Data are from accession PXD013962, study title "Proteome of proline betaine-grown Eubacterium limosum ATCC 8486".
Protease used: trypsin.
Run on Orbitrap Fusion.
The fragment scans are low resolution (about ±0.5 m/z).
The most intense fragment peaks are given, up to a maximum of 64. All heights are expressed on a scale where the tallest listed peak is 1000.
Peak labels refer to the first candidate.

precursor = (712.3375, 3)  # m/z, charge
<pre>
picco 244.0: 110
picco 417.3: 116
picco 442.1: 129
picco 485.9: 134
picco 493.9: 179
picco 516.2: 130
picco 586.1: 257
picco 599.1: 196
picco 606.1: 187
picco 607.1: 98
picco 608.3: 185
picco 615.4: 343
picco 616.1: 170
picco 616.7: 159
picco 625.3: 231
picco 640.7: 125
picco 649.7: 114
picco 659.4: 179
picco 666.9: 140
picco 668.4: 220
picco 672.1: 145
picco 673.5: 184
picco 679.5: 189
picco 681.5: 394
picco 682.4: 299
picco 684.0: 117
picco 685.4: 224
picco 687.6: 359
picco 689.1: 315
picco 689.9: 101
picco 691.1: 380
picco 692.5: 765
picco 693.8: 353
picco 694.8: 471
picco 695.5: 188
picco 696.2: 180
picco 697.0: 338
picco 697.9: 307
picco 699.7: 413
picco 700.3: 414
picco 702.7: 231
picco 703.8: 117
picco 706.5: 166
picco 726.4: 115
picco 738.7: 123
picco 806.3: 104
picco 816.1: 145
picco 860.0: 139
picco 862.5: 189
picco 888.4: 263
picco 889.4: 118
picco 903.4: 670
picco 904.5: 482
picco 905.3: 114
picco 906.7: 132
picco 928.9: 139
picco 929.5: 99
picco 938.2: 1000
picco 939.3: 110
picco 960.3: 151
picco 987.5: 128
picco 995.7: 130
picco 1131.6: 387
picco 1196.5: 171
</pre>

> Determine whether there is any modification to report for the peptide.
The answer is no.

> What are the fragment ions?
mz,ion
806.3,y7
903.4,y8 +P
860.0,y15++
960.3,y17++ +AE
417.3,b4
516.2,b5 +V
888.4,b8 +KED
1131.6,b10 +DK
816.1,b15++
938.2,b17++ +ED
616.7,b11++ or y16+++
706.5,precursor-H2O+++
889.4,b8 isotope
904.5,y8 isotope

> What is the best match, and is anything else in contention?
TDAEVKEDDKTPTVTEDNK
How sure: secure, 99%

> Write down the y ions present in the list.
y7, y8, y15 and y17.

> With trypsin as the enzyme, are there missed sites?
2, on the C-terminal side of K6 and K10.

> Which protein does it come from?
Gram-positive cocci surface proteins LPxTG domain-containing protein (B2M23_16300, A0AAC9QWD2), residues 222 to 240.

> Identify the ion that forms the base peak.
m/z 938.2 represents b17++, namely the first 17 residues (TDAEVKEDDKTPTVTED), charge 2+.